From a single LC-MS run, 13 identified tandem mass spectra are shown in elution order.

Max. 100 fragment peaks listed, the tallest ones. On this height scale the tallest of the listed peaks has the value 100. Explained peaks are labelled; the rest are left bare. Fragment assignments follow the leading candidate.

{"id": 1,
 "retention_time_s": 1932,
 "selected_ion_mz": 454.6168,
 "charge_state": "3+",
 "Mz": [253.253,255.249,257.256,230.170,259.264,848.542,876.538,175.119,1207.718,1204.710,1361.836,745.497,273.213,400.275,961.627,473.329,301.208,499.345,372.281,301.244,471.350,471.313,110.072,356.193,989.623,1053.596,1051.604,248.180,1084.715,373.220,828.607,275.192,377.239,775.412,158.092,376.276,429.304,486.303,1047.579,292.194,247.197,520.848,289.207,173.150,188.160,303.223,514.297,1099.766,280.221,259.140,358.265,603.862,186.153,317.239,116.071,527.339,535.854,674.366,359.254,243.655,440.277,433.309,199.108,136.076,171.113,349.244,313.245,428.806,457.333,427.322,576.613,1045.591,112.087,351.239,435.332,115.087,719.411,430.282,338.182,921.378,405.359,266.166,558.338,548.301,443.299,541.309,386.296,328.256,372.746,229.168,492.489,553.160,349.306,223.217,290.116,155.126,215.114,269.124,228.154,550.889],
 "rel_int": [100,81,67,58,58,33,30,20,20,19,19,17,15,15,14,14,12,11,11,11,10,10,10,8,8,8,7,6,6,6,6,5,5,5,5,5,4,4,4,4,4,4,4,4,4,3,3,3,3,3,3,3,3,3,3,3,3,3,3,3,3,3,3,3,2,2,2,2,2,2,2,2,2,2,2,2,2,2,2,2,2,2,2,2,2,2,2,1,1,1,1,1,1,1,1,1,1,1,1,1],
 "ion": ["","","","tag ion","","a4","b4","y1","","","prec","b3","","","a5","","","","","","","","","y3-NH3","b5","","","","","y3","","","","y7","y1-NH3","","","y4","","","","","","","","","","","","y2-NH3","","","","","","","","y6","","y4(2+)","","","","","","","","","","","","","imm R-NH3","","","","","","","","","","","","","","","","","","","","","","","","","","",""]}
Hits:
#1 [TMT6plex]-K[TMT6plex]TGMIPTR | 90%

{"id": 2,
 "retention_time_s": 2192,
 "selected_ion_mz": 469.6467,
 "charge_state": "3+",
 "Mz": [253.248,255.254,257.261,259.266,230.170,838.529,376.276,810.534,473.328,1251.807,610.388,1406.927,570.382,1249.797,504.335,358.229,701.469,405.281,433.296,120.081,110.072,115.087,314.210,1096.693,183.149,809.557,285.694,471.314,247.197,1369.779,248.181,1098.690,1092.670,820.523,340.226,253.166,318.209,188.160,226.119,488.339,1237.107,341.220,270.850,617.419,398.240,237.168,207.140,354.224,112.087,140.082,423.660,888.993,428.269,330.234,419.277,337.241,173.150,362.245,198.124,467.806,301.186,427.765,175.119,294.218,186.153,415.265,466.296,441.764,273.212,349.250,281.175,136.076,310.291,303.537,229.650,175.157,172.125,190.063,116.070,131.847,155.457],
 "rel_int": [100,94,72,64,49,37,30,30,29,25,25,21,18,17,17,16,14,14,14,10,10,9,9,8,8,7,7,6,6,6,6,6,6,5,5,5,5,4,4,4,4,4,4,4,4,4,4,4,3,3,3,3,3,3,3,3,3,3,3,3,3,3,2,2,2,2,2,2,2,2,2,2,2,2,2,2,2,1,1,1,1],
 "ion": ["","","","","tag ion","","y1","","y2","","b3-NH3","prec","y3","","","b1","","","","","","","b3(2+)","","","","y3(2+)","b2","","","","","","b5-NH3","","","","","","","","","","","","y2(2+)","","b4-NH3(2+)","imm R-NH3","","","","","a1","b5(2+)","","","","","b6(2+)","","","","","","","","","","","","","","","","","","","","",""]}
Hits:
#1 [TMT6plex]-QLRPIPPK[TMT6plex] | 99%

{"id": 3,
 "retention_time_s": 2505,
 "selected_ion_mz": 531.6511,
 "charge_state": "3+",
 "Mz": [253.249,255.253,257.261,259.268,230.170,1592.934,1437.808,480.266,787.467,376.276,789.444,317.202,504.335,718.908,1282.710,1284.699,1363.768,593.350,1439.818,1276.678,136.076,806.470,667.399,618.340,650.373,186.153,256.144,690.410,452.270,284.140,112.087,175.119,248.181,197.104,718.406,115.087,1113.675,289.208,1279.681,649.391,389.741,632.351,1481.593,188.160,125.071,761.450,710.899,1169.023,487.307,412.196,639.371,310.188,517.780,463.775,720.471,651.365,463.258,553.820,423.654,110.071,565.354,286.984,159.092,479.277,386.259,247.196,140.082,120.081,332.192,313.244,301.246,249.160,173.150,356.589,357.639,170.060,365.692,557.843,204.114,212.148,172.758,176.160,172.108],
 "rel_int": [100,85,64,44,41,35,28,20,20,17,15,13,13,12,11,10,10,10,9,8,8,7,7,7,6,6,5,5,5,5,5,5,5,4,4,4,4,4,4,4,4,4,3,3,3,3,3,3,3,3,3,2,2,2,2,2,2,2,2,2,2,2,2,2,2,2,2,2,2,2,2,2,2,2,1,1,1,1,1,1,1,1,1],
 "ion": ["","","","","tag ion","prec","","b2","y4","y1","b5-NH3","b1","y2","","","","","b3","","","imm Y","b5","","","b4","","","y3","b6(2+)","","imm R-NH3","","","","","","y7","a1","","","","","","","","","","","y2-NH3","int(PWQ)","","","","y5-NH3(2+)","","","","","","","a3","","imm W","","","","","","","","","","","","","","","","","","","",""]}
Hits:
#1 [TMT6plex]-SYLGRPWQK[TMT6plex] | 99%

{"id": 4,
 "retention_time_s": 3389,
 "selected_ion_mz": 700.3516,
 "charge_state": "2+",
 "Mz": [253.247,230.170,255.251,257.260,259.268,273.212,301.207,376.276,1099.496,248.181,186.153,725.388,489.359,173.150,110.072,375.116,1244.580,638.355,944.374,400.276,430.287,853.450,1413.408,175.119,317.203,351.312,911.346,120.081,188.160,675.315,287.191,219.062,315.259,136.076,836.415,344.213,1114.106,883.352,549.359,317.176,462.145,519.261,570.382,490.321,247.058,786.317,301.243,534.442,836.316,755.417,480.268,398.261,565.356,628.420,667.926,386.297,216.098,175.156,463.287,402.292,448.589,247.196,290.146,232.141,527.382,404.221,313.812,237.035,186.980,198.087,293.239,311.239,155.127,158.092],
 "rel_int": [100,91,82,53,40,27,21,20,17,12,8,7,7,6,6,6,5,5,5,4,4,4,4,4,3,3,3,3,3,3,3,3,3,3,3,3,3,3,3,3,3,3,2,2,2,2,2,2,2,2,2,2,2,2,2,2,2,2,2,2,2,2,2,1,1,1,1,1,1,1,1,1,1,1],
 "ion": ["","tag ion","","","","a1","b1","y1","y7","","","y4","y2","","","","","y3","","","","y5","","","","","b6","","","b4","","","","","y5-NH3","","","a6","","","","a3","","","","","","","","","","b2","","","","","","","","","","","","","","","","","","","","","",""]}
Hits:
#1 [+229.1629]-APC[+45.9877]QSC[+45.9877]LK[+229.1629] | 90%

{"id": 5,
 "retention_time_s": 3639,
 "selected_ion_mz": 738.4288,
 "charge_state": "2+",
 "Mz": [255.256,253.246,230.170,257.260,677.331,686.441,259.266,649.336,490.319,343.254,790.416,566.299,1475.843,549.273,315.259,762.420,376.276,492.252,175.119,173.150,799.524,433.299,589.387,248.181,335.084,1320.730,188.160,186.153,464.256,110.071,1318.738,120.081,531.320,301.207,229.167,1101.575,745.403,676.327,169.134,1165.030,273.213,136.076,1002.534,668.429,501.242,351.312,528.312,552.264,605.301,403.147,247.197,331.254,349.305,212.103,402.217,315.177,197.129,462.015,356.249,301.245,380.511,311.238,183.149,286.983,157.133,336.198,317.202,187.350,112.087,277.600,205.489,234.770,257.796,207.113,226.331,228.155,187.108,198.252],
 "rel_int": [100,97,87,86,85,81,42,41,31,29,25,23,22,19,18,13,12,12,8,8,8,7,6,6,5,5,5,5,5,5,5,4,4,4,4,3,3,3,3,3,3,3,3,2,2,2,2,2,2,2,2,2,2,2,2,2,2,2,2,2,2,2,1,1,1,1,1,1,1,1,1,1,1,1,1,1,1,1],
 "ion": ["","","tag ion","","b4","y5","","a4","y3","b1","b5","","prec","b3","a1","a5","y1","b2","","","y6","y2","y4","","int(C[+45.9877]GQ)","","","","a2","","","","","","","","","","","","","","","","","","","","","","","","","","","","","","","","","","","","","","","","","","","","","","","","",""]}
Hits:
#1 [+229.1629]-LC[+45.9877]GQIPVGGK[+229.1629] | 90%

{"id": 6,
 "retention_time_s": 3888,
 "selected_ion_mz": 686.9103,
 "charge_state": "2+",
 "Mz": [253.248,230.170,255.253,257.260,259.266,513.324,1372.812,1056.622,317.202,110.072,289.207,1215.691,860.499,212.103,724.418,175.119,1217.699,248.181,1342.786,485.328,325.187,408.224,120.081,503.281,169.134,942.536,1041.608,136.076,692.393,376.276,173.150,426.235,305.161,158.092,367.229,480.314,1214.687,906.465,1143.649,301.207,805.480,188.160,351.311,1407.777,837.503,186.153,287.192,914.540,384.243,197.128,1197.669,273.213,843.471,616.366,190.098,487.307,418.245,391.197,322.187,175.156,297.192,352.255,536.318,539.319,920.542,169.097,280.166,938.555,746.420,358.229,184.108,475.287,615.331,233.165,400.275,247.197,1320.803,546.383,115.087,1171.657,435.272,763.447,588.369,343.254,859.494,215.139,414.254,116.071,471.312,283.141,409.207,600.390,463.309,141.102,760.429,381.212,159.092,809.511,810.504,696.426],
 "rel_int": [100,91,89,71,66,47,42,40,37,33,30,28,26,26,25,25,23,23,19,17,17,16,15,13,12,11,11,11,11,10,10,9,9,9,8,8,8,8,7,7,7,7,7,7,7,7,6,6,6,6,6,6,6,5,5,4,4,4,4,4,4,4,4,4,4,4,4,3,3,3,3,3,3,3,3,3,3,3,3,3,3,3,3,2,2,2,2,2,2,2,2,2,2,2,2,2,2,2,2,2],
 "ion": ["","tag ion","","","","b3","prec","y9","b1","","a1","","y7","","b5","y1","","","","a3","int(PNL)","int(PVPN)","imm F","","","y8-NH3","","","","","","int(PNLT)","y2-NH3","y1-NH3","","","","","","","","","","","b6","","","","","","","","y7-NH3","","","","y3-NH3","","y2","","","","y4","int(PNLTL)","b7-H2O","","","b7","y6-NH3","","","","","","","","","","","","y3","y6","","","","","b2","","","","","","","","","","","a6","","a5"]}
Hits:
#1 [TMT6plex]-SPVPNLTLFR | 99%

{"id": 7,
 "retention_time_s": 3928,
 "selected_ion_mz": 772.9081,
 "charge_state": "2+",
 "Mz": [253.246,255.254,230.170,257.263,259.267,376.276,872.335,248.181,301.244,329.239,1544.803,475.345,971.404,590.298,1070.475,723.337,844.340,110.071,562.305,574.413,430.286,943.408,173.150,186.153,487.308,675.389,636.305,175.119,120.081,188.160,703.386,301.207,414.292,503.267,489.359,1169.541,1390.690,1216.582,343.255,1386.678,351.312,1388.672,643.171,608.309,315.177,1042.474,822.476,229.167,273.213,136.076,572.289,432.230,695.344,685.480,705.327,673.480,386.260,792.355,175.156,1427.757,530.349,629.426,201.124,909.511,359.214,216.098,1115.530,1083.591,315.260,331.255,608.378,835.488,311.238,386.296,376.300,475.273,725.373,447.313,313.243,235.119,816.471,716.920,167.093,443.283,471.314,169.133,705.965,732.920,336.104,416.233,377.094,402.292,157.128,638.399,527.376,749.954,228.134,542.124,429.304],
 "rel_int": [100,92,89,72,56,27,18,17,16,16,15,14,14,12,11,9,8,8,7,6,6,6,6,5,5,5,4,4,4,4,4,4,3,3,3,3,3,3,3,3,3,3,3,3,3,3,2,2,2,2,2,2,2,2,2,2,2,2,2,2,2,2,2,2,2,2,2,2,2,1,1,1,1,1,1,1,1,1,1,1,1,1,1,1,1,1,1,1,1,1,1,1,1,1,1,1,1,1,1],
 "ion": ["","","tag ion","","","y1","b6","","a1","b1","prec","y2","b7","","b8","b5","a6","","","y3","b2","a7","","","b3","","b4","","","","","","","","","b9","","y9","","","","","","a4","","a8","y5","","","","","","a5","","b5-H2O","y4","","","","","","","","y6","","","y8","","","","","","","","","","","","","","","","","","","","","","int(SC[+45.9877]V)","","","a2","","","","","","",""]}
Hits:
#1 [+229.1629]-VTGC[+45.9877]SC[+45.9877]VVVK[+229.1629] | 90%

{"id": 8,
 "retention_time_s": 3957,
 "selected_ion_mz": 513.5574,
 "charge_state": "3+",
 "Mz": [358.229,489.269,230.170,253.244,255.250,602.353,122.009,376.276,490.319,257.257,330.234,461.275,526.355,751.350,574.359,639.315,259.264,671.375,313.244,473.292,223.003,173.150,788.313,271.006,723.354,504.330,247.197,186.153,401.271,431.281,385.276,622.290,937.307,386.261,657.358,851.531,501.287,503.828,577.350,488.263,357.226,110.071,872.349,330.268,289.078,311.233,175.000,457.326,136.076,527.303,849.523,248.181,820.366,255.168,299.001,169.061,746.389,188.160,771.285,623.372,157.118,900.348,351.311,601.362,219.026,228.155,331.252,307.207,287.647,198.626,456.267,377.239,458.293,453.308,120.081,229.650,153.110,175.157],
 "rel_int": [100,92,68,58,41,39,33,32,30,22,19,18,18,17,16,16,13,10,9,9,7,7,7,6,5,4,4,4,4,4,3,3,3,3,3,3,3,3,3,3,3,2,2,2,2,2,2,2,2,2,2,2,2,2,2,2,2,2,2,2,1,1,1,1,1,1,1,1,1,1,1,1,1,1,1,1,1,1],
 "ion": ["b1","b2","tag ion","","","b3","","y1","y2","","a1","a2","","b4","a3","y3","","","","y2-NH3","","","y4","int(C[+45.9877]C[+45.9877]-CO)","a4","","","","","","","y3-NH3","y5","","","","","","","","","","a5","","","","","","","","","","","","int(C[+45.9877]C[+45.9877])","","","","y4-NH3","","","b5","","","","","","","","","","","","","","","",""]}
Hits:
#1 [+229.1629]-QMIC[+45.9877]C[+45.9877]C[+45.9877]NK[+229.1629] | 90%

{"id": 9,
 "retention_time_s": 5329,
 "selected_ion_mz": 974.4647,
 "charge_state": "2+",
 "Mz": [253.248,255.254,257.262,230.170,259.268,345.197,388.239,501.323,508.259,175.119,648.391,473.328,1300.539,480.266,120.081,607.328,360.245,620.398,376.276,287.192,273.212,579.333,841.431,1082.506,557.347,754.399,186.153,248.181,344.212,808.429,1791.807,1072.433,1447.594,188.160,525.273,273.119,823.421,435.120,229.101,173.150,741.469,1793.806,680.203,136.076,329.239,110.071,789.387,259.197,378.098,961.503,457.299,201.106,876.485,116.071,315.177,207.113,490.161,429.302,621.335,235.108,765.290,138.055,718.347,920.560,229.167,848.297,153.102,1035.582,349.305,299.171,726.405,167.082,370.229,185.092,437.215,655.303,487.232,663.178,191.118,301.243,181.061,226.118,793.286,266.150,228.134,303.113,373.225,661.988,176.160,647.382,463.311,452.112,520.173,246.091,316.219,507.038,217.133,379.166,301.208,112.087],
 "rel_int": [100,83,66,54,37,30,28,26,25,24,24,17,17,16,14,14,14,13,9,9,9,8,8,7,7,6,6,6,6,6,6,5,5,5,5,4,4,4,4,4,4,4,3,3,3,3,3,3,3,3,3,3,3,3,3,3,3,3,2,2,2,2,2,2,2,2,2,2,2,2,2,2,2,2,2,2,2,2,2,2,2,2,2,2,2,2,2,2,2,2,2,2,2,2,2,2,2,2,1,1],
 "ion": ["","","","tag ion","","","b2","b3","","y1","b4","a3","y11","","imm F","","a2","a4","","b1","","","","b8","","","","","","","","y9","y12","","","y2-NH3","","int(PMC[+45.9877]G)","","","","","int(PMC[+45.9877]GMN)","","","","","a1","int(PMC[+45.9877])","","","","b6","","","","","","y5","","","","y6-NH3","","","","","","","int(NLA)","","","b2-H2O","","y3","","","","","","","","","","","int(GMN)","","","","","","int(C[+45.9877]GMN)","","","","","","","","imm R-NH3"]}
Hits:
#1 [+229.1629]-GTLFPMC[+45.9877]GMNLAFDR | 90%

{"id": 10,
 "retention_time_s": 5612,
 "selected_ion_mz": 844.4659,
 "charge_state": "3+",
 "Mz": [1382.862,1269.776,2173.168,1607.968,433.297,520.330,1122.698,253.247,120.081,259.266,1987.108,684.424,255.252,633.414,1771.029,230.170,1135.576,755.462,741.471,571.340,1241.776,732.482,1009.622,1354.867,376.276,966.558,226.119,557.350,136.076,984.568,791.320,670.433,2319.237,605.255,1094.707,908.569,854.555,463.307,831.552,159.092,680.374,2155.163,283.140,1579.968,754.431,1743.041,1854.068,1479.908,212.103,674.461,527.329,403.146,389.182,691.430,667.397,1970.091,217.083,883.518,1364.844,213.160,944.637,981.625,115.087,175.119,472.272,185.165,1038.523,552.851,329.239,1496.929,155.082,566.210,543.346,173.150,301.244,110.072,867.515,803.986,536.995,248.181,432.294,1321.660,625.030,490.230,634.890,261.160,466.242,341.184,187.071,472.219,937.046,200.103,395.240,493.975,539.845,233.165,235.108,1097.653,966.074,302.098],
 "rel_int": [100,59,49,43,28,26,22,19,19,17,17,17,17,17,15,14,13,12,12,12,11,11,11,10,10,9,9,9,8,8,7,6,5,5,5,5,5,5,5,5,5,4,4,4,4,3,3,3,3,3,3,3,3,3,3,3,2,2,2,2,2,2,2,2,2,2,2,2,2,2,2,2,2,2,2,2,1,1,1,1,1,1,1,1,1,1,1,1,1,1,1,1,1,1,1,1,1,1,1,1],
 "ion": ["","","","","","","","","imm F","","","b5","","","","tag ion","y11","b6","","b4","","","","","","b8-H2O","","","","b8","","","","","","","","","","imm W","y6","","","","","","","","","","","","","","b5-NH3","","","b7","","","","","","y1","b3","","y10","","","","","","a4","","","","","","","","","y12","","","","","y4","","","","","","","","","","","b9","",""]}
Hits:
#1 [TMT6plex]-GANVLAQTLLWPGVSDLTGSFR | 90%
Probably mixed in: [TMT6plex]-SK[TMT6plex]PHTLFLPQYTDADFILVVLSGK[TMT6plex], charge 4, m/z 845.00; its peaks: y1 376.276; y2 433.297; y3 520.330; y4 633.414; b2 674.461; y5 732.482; y6 831.552; b4 908.569; y7 944.637; b5 1009.622; b6 1122.698; b7 1269.776; b8 1382.862; b9 1479.908; b10 1607.968; b11 1771.029; b13 1987.108; b15 2173.168

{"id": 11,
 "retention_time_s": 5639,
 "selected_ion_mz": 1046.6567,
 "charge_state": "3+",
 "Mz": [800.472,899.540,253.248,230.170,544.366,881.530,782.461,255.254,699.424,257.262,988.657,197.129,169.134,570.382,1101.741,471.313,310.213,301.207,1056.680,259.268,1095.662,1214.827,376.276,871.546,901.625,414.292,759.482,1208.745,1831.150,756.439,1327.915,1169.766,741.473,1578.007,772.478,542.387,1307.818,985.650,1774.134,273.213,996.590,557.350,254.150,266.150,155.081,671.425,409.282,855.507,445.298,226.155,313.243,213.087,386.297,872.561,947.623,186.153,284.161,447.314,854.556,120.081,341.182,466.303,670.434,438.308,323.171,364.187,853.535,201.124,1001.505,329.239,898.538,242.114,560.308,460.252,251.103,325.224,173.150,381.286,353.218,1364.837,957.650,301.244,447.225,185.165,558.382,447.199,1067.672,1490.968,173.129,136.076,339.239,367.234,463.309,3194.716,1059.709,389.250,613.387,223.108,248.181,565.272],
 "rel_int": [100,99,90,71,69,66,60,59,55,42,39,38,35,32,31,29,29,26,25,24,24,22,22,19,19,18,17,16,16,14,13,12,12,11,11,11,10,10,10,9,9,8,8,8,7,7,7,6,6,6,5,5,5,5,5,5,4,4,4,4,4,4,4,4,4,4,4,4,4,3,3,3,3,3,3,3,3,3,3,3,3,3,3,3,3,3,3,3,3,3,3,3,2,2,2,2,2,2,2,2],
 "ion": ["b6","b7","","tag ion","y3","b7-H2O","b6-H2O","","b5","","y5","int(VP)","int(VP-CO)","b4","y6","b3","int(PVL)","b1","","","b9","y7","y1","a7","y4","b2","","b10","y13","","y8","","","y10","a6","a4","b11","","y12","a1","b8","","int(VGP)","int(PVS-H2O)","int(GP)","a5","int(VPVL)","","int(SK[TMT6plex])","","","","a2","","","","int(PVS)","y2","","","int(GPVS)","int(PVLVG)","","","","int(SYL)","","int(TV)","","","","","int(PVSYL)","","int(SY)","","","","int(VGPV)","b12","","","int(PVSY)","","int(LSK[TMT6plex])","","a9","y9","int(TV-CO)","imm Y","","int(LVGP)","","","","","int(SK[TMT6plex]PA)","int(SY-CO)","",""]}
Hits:
#1 [TMT6plex]-ALGVETVPVLVGPVSYLLLSK[TMT6plex]PAK[TMT6plex] | 99%

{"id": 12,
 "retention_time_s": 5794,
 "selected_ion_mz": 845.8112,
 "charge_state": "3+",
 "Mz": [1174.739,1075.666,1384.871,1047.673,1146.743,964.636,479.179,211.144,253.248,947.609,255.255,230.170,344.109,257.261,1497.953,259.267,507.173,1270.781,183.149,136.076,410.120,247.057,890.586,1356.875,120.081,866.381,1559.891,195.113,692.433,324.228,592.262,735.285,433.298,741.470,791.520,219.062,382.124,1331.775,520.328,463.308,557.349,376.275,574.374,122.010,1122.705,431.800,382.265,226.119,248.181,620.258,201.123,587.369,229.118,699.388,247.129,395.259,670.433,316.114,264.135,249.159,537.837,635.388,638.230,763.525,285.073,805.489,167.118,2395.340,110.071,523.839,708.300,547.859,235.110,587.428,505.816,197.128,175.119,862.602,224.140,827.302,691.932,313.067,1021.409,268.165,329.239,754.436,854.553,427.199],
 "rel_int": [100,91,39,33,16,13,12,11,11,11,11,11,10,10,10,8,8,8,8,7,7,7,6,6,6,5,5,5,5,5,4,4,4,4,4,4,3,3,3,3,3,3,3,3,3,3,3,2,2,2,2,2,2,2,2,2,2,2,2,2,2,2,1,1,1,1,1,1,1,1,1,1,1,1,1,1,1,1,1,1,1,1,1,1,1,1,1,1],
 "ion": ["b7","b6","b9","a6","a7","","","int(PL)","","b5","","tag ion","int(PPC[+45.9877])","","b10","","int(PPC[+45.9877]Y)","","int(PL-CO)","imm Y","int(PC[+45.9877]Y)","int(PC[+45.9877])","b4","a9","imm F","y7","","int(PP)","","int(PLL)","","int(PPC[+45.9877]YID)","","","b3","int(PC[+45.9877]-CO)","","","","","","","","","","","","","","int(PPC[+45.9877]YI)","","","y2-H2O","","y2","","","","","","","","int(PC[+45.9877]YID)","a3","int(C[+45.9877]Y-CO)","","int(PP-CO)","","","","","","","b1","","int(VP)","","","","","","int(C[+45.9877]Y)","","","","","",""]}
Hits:
#1 [+229.1629]-K[+229.1629]GFVGQVPLLATPPC[+45.9877]YIDI | 90%

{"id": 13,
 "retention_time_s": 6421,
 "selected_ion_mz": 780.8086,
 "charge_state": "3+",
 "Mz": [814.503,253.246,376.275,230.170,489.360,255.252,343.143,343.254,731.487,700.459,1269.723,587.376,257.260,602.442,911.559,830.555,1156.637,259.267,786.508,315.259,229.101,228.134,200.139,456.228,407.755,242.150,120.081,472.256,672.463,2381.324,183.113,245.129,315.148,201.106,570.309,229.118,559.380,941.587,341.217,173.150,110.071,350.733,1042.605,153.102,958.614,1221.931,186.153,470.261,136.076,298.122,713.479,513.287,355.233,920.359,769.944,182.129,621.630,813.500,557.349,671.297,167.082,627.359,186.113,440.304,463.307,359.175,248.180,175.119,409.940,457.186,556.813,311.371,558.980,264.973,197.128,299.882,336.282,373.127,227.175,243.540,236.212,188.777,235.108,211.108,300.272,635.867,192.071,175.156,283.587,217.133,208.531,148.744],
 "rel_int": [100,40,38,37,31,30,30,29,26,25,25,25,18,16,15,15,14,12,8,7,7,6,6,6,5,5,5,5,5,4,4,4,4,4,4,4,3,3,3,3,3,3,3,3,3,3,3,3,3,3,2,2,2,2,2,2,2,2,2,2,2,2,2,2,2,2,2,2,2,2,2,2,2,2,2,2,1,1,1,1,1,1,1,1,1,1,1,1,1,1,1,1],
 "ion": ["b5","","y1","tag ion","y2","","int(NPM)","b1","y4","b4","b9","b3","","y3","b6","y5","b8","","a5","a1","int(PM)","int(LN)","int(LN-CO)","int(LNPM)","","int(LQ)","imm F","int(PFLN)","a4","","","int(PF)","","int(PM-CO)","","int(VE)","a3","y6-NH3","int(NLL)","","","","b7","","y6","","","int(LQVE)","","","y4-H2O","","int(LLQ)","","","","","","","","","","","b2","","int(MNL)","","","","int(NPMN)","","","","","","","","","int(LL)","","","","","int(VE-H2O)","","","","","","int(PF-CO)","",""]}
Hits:
#1 [TMT6plex]-LPFLNPMNLLQVEILK[TMT6plex] | 99%

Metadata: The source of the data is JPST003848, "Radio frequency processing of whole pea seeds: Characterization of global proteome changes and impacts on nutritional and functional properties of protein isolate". Sample origin: Lathyrus oleraceus subsp. oleraceus. Sample details: material: seed protein isolate. Cleaved with trypsin. Acquisition instrument: Q Exactive.